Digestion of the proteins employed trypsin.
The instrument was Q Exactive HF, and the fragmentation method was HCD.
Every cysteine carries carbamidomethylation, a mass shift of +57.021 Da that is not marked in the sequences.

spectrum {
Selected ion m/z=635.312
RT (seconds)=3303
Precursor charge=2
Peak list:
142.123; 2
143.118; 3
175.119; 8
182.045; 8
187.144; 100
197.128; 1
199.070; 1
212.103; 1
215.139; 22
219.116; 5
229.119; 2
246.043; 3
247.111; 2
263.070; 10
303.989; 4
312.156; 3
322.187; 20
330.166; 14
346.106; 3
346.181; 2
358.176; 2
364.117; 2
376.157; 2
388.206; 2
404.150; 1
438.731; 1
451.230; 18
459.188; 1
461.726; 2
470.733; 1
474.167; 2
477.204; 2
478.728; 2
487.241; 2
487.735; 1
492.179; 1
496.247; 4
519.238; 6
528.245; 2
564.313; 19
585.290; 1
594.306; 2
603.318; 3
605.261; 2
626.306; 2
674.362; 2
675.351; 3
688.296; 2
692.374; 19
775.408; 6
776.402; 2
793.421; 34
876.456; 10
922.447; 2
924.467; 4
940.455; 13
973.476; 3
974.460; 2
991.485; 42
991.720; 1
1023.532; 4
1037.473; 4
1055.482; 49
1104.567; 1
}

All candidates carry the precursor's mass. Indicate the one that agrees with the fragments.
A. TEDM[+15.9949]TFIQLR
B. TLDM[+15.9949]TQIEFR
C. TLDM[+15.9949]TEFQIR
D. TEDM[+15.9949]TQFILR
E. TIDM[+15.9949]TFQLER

Select B (TLDM[+15.9949]TQIEFR). The b and y ions that match come to 1 for A, 13 for B, 10 for C, 1 for D and 10 for E.

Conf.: 99%
Annotation: a2 = 187.144, y8 = 1055.482, y8-CH4SO = 991.485, y6 = 793.421, b2 = 215.139, y2 = 322.187, y5 = 692.374, y4 = 564.313, y3 = 451.230, b3 = 330.166, y7 = 940.455, y7-CH4SO = 876.456, int DM[+15.9949] = 263.070, y1 = 175.119, y8-H2O^2 = 519.238, y6-H2O = 775.408, y8-H2O = 1037.473, y8-CH4SO^2 = 496.247, b3-H2O = 312.156, y5-NH3 = 675.351, int DM[+15.9949]T-H2O = 346.106, y6-NH3 = 776.402, precursor-H2O^2 = 626.306, b6-H2O = 688.296, b4 = 477.204, y8^2 = 528.245, int DM[+15.9949]T = 364.117, y6-H2O^2 = 388.206, y5-H2O = 674.362, y7-H2O^2 = 461.726, y7-H2O = 922.447, int LD = 229.119, b4-H2O = 459.188, y9-CH4SO = 1104.567, int DM[+15.9949]TQ = 492.179, b2-H2O = 197.128, y7^2 = 470.733, y7-CH4SO^2 = 438.731